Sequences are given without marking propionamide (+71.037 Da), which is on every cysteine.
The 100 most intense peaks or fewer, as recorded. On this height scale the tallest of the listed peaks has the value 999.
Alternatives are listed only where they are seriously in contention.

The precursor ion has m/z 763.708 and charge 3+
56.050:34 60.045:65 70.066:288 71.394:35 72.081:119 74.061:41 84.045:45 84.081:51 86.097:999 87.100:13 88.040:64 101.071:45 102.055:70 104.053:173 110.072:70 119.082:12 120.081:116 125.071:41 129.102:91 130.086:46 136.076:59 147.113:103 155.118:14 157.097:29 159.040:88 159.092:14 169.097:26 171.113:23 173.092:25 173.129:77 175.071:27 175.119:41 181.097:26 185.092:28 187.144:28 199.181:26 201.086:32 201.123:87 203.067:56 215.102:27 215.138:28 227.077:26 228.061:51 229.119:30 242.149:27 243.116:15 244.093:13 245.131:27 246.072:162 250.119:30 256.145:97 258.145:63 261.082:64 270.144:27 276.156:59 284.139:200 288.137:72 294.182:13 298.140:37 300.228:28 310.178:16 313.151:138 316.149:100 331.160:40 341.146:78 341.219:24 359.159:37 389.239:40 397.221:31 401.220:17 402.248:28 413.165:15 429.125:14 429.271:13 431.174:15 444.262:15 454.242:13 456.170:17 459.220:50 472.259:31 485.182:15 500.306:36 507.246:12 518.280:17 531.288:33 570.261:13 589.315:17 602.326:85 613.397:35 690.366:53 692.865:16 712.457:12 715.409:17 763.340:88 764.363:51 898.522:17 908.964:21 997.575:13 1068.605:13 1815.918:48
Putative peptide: (+43.01)-DSLDPSFTHAMQLLTAEIEK
P(correct): 0.85
Alternative assignments: something else (0.15)
Modifications: carbamylation on the N-terminus | Calculated monoisotopic mass: 2288.0995 Da | Explained intensity: 63%
Fragment assignments: 60.045 imm S, 70.066 imm P, 74.061 y1(2+), 84.045 imm E-H2O, 84.081 imm K-NH3, 86.097 imm L/I, 87.100 imm L/I isotope, 88.040 imm D, 101.071 imm Q, 102.055 imm E, 104.053 imm M, 110.072 imm H, 120.081 imm F, 129.102 y1-H2O, 130.086 y1-NH3, 147.113 y1, 157.097 PS-CO internal, 159.040 b1, 173.092 TA internal, 173.129 SL-CO internal, 185.092 PS internal, 187.144 LT-CO internal, 201.086 AE internal, 201.123 SL internal, 215.138 LT internal, 228.061 b2-H2O, 229.119 LD internal, 242.149 QL internal, 246.072 b2, 258.145 y2-H2O, 276.156 y2, 298.140 SLD-H2O internal, 316.149 SLD internal, 331.160 a3, 341.146 b3-H2O, 359.159 b3, 389.239 y3, 456.170 b4-H2O, 518.280 y4, 589.315 y5, 690.366 y6, 898.522 y8-H2O, 1815.918 y16

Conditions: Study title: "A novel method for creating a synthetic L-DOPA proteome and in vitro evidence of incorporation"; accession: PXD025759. The sample material stems from Homo sapiens. Proof-of-concept study creating L-DOPA-containing peptides by enzymatic tyrosinase conversion of a whole-proteome digest, to support detection of L-DOPA misincorporation into proteins. A pooled digest of untreated SH-SY5Y neuroblastoma cells was analysed unconverted and after tyrosinase conversion at three enzyme-to-peptide ratios. The sample: strain: SH-SY5Y; material: cell lysate tryptic digest (pooled, untreated cells); treatment: none (unconverted control digest); dose: none. Peptides were generated by digestion with trypsin. The experiment used Q Exactive as its mass spectrometer.